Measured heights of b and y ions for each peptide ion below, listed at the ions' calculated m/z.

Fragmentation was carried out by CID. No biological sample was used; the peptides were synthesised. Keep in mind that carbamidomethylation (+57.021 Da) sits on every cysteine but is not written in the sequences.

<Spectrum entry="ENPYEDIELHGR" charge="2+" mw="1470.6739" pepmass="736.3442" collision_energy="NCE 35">
<m_z>232.140 244.093 341.146 369.199 420.222 482.283 484.743 504.209 566.275 611.326 614.801 620.778 633.251 649.288 671.823 724.410 748.278 839.437 861.362 968.480 990.405 1103.489 1131.543 1228.596 1240.548 1297.570 1342.639</m_z>
<I>4 2 1 9 1 11 1 2 1 12 100 1 2 1 10 9 1 14 3 10 3 2 3 9 4 1 1</I>
<ion>"y(2)" "b(2)" "b(3)" "y(3)" "y(7)++" "y(4)" "y(8)++" "b(4)" "y(9)++" "y(5)" "y(10)++" "b(10)++" "b(5)" "b(11)++" "y(11)++" "y(6)" "b(6)" "y(7)" "b(7)" "y(8)" "b(8)" "b(9)" "y(9)" "y(10)" "b(10)" "b(11)" "y(11)"</ion>
</Spectrum>

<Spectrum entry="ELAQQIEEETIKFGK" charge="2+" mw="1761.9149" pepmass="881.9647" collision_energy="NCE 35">
<m_z>314.171 351.203 442.230 476.261 479.298 570.288 592.382 597.324 661.354 683.372 693.429 725.383 760.901 780.401 808.912 812.415 817.443 822.472 941.457 951.515 1070.500 1080.557 1171.548 1193.641 1284.632 1321.700 1412.727 1449.758 1520.796 1559.795 1616.817 1633.880</m_z>
<I>2 38 6 1 47 11 11 3 4 16 26 27 91 5 13 12 34 30 9 42 11 100 10 67 13 41 1 8 7 17 6 1</I>
<ion>"b(3)" "y(3)" "b(4)" "y(8)++" "y(4)" "b(5)" "y(5)" "y(10)++" "y(11)++" "b(6)" "y(6)" "y(12)++" "y(13)++" "b(13)++" "b(14)++" "b(7)" "y(14)++" "y(7)" "b(8)" "y(8)" "b(9)" "y(9)" "b(10)" "y(10)" "b(11)" "y(11)" "b(12)" "y(12)" "y(13)" "b(13)" "b(14)" "y(14)"</ion>
</Spectrum>

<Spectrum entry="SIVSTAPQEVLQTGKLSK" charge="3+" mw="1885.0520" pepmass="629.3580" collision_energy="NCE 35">
<m_z>201.123 234.145 300.192 317.200 347.229 381.229 387.224 475.324 487.306 488.271 532.345 551.827 559.309 633.393 656.361 664.383 750.425 761.452 793.941 826.965 870.481 874.536 900.017 913.463 973.604 1012.531 1102.647 1125.615 1354.721 1398.795</m_z>
<I>11 1 7 1 1 1 2 1 1 1 1 1 2 1 1 11 26 1 100 1 1 1 1 1 1 1 1 1 1 1</I>
<ion>"b(2)" "y(2)" "b(3)" "y(6)++" "y(3)" "y(7)++" "b(4)" "y(4)" "y(9)++" "b(5)" "y(5)" "y(10)++" "b(6)" "y(6)" "b(7)" "y(12)++" "y(14)++" "y(7)" "y(15)++" "b(16)++" "b(17)++" "y(8)" "y(17)++" "b(9)" "y(9)" "b(10)" "y(10)" "b(11)" "b(13)" "y(13)"</ion>
</Spectrum>

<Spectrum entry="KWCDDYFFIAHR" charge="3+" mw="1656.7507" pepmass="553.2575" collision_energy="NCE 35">
<m_z>156.593 175.119 192.111 248.653 312.178 315.182 322.187 353.137 383.215 395.722 434.668 475.212 477.253 496.299 508.203 581.737 590.239 592.280 638.279 643.367 672.296 705.266 742.327 765.335 790.436 868.329 953.499 1015.398 1068.526 1162.466 1183.553 1275.550 1346.587</m_z>
<I>1 5 1 9 13 1 16 1 65 7 2 1 18 57 7 7 5 3 6 53 18 18 5 100 11 33 1 33 1 16 1 1 2</I>
<ion>"y(2)++" "y(1)" "y(3)++" "y(4)++" "y(2)" "b(2)" "y(5)++" "b(5)++" "y(3)" "y(6)++" "b(6)++" "b(3)" "y(7)++" "y(4)" "b(7)++" "b(8)++" "b(4)" "y(9)++" "b(9)++" "y(5)" "y(10)++" "b(5)" "b(11)++" "y(11)++" "y(6)" "b(6)" "y(7)" "b(7)" "y(8)" "b(8)" "y(9)" "b(9)" "b(10)"</ion>
</Spectrum>

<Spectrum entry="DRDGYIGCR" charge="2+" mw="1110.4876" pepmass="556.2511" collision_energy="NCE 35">
<m_z>175.119 222.596 272.135 304.127 335.150 387.162 392.171 420.687 444.184 469.195 498.738 505.255 607.247 668.318 720.331 725.340 777.353 840.367 937.383</m_z>
<I>2 1 4 1 1 9 5 1 1 1 100 4 2 2 7 16 3 9 3</I>
<ion>"y(1)" "b(4)++" "b(2)" "b(5)++" "y(2)" "b(3)" "y(3)" "y(7)++" "b(4)" "b(8)++" "y(8)++" "y(4)" "b(5)" "y(5)" "b(6)" "y(6)" "b(7)" "y(7)" "b(8)"</ion>
</Spectrum>

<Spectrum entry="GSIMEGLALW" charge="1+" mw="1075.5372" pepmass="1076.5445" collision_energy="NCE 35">
<m_z>318.181 389.185 389.218 502.302 518.228 559.324 575.249 688.333 688.366 759.371 819.407 872.455 932.491 1019.523</m_z>
<I>2 1 1 2 1 3 1 14 14 43 5 100 1 1</I>
<ion>"y(2)" "b(4)" "y(3)" "y(4)" "b(5)" "y(5)" "b(6)" "b(7)" "y(6)" "b(8)" "y(7)" "b(9)" "y(8)" "y(9)"</ion>
</Spectrum>

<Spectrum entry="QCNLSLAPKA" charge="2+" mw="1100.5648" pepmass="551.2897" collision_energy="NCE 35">
<m_z>218.150 250.166 289.096 315.203 350.224 386.240 403.139 407.245 487.260 499.324 506.766 516.224 586.356 603.255 699.440 716.340 787.377 813.483 884.429 973.514</m_z>
<I>9 1 6 83 1 100 1 1 3 77 3 5 92 1 18 4 13 17 1 1</I>
<ion>"y(2)" "y(5)++" "b(2)" "y(3)" "y(7)++" "y(4)" "b(3)" "y(8)++" "y(9)++" "y(5)" "b(9)++" "b(4)" "y(6)" "b(5)" "y(7)" "b(6)" "b(7)" "y(8)" "b(8)" "y(9)"</ion>
</Spectrum>

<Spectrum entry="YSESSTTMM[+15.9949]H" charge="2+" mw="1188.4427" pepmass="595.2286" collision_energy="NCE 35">
<m_z>251.103 303.112 318.628 362.144 380.145 434.153 467.177 470.181 513.697 535.200 554.209 636.248 655.257 723.280 756.305 810.312 887.345 939.355 1026.387 1034.380</m_z>
<I>30 8 1 34 11 30 24 16 9 49 12 53 5 64 4 100 3 74 23 4</I>
<ion>"b(2)" "y(2)" "y(5)++" "y(6)++" "b(3)" "y(3)" "b(4)" "y(8)++" "y(9)++" "y(4)" "b(5)" "y(5)" "b(6)" "y(6)" "b(7)" "y(7)" "b(8)" "y(8)" "y(9)" "b(9)"</ion>
</Spectrum>

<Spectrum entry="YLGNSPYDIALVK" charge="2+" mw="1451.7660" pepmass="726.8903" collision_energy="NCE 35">
<m_z>246.181 277.155 334.176 359.265 411.242 430.302 448.219 459.768 503.284 535.251 543.386 560.306 588.817 632.304 645.359 658.413 795.367 821.477 910.394 918.529 1005.562 1023.478 1094.515 1119.604 1176.626 1207.599 1289.710 1306.668</m_z>
<I>3 15 4 6 1 11 9 2 4 13 9 1 4 1 11 3 2 3 7 100 40 3 5 8 86 4 6 10</I>
<ion>"y(2)" "b(2)" "b(3)" "y(3)" "y(7)++" "y(4)" "b(4)" "y(8)++" "y(9)++" "b(5)" "y(5)" "y(10)++" "y(11)++" "b(6)" "y(12)++" "y(6)" "b(7)" "y(7)" "b(8)" "y(8)" "y(9)" "b(9)" "b(10)" "y(10)" "y(11)" "b(11)" "y(12)" "b(12)"</ion>
</Spectrum>